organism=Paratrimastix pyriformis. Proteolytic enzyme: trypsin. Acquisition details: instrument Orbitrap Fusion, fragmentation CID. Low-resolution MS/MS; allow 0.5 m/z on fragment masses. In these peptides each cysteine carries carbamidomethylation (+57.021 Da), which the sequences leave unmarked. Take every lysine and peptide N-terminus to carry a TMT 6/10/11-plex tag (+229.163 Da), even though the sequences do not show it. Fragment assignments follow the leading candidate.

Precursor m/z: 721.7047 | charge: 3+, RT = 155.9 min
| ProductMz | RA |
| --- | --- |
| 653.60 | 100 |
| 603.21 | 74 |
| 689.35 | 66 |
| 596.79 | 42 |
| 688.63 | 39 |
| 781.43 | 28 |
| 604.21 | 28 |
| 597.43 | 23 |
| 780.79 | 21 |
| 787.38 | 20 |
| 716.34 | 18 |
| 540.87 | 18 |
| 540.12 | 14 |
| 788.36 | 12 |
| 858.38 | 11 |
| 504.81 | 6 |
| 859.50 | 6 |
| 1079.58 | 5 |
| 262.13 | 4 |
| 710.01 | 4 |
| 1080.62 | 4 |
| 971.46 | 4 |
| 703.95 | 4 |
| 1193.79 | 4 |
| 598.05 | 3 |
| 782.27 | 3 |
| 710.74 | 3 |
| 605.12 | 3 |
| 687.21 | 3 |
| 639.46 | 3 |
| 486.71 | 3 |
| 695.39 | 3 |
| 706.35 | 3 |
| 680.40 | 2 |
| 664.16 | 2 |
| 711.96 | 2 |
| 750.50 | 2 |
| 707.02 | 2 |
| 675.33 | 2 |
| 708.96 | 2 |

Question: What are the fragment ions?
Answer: y2 at 262.13; y5 at 603.21; y6 at 716.34; y7 at 787.38; y8 at 858.38; y9 at 971.46; y9^2 at 486.71; b7 at 1079.58; b8^2 at 596.79; b9^2 at 653.60; b10^2 at 689.35; b12^2 at 780.79; y5 M+1 at 604.21; y7 M+1 at 788.36; y8 M+1 at 859.50; b7 M+1 at 1080.62

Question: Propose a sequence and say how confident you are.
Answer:
- FQNMEEALLAALPEDSR (firm)

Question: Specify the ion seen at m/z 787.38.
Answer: What appears at m/z 787.38 is y7, namely the last 7 residues (ALPEDSR), charge 1+.

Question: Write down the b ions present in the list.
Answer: b7, b8, b9, b10 and b12.

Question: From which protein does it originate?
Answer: BOS complex subunit NCLN (PAPYR_1996, A0ABQ8UQJ0), residues 324 to 340.